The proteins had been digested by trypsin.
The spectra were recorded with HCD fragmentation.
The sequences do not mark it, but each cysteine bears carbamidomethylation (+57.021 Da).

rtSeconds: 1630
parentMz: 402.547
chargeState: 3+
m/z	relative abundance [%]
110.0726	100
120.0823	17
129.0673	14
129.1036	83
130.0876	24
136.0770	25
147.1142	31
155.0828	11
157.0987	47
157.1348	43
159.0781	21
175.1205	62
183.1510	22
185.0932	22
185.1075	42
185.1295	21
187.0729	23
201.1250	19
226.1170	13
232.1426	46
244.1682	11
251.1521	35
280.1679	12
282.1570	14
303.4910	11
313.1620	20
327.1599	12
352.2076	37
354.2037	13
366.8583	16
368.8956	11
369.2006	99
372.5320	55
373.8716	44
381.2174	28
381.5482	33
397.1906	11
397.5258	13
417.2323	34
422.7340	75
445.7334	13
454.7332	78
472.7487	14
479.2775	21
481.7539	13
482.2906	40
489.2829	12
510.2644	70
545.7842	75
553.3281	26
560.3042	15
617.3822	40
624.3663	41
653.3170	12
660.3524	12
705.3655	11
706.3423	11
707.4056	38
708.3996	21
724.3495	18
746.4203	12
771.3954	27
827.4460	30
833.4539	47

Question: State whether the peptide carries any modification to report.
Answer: Yes, it has oxidation on M5.

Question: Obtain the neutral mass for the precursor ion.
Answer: The m/z less the proton mass (1.00728), all multiplied by 3, is 1204.619 Da.

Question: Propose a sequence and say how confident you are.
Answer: SPLHM[Oxidation]AAIHGR [firm, 99%]

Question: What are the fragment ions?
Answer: 110.0726 is imm H, 369.2006 is y3, 454.7332 is y8(2+), 422.7340 is y8-CH4SO(2+), 175.1205 is y1, 157.0987 is a2, 232.1426 is y2, 185.1075 is y3(2+), 624.3663 is y6, 482.2906 is y4, 707.4056 is y7-CH4SO, 417.2323 is b4-H2O, 381.5482 is prec-CH4SO(3+) M+1, 381.2174 is prec-CH4SO(3+), 771.3954 is y7, 553.3281 is y5, 185.0932 is b2, 724.3495 is b7, 660.3524 is b7-CH4SO, 280.1679 is b3-H2O, 653.3170 is b6, 327.1599 is b6(2+), 706.3423 is b7-H2O, 303.4910 is y8(3+)